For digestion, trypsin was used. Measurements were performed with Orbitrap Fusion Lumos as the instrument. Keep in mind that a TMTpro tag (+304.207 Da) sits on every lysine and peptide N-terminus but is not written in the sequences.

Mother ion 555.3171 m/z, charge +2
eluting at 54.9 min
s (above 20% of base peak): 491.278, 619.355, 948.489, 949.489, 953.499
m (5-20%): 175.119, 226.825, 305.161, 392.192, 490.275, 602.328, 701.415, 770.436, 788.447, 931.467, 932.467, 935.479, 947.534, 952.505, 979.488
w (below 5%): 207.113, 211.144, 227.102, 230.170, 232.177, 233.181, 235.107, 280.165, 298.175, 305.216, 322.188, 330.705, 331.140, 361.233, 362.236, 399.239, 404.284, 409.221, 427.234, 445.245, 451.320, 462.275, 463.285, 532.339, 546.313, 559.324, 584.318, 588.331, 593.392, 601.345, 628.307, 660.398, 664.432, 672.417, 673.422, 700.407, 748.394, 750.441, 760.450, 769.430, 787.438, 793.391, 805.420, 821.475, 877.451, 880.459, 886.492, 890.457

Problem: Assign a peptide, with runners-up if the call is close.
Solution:
- GEPLSFR (high)

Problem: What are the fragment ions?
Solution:
175.119  y1
280.165  int PLS-H2O
298.175  int PLS
305.161  y2-NH3
305.216  cleaved tag
322.188  y2
362.236  b1
392.192  y3-NH3
409.221  y3
445.245  int PLSF
463.285  a2
491.278  b2
546.313  parent-H2O^2
588.331  b3
601.345  y5-H2O
602.328  y5-NH3
619.355  y5
673.422  a4
701.415  b4
748.394  y6
760.450  a5
770.436  b5-H2O
788.447  b5

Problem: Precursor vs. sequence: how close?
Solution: Computed m/z 555.3174, giving -0.5 ppm error.

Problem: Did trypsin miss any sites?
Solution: None present.

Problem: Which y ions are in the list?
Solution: y1, y2, y3, y5 and y6.